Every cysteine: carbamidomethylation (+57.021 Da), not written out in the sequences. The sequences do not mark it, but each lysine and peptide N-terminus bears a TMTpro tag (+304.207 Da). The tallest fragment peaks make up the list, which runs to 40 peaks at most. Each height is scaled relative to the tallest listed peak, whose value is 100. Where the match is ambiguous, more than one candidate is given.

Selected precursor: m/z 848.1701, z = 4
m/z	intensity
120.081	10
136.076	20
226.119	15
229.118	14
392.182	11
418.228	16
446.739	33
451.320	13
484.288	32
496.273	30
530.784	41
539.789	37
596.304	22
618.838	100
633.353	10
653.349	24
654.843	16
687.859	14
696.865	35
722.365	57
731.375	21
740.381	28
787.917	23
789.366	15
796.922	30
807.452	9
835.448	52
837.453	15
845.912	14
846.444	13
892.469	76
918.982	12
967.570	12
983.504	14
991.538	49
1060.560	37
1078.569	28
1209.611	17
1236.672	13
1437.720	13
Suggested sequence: SESGGLGVSMVEYVLSSS[Phospho]PGDSCLRK
Confidence in the match: 0.98
Modified residues: phosphorylation on S18; Cleavages seen: 12 of 25; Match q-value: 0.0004; Taxon: Homo sapiens; Neutral mass: 3388.651 Da; Order taken from the database: S1-G5, V11-E12, Y13-V14, S16-S18, P19-D21, S22-R25
Annotated peaks:
120.081	10	none
136.076	20	immonium Y
226.119	15	none
229.118	14	int. VE
392.182	11	int. VEY
418.228	16	none
446.739	33	none
451.320	13	y(1)
484.288	32	y(5)++
496.273	30	none
530.784	41	none
539.789	37	none
596.304	22	none
618.838	100	y(8)++
633.353	10	none
653.349	24	y(9)-H3PO4++
654.843	16	none
687.859	14	none
696.865	35	y(10)-H3PO4++
722.365	57	b(5)
731.375	21	none
740.381	28	y(11)-H3PO4++
787.917	23	none
789.366	15	y(11)++
796.922	30	y(12)-H3PO4++
807.452	9	a(6)
835.448	52	b(6)
837.453	15	none
845.912	14	y(12)++
846.444	13	none
892.469	76	b(7)
918.982	12	none
967.570	12	y(5)
983.504	14	none
991.538	49	b(8)
1060.560	37	b(9)-H2O
1078.569	28	b(9)
1209.611	17	b(10)
1236.672	13	y(8)
1437.720	13	b(12)

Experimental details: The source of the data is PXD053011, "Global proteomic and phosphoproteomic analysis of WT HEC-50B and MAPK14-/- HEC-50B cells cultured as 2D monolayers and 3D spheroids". Sample from Homo sapiens. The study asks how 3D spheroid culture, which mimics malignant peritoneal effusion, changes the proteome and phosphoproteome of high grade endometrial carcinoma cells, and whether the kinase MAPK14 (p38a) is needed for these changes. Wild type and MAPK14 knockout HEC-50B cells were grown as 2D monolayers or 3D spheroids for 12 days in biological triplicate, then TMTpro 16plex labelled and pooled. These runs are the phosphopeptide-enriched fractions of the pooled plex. Peptides were produced with trypsin as the protease. MS2 spectra: HCD, acquired on Orbitrap Exploris 480.